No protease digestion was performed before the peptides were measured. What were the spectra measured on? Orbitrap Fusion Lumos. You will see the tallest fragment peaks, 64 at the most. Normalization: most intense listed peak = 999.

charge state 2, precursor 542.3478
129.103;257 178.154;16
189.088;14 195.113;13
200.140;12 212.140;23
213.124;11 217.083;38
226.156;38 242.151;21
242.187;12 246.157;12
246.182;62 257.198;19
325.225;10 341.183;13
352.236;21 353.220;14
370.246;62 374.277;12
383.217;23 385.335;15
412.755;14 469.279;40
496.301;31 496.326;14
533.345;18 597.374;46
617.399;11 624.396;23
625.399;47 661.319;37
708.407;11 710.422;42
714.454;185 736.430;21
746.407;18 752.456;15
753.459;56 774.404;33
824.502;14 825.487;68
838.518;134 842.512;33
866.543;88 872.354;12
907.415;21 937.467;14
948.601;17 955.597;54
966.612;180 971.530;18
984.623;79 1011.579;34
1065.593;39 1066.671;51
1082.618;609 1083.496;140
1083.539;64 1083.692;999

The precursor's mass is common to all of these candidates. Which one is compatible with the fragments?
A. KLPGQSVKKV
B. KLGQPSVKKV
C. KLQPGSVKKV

C fits best. Looking at matched b and y ions, we get 8 for A, 8 for B and 11 for C.

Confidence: 99%
Fragment annotation: b2 242.19 | y2 246.18 | internal-PGSV 341.18 | b3-H2O 352.24 | b3-NH3 353.22 | b3 370.25 | y3 374.28 | y8-H2O^2 412.76 | internal-PGSVK 469.28 | p-H2O^2 533.35 | internal-PGSVKK 597.37 | y6 617.40 | b7 710.42 | y7 714.45 | y8-H2O 824.50 | y8-NH3 825.49 | b8 838.52 | y8 842.51 | b9-H2O 948.60 | y9 955.60 | b9 966.61 | p 1083.69
Likely co-fragmented peptide: SELQKIHRA, charge 2, m/z 541.31; its peaks: b2 217.08 | y2 246.16 | y3 383.22 | y4 496.30 | y5 624.40 | y6 752.46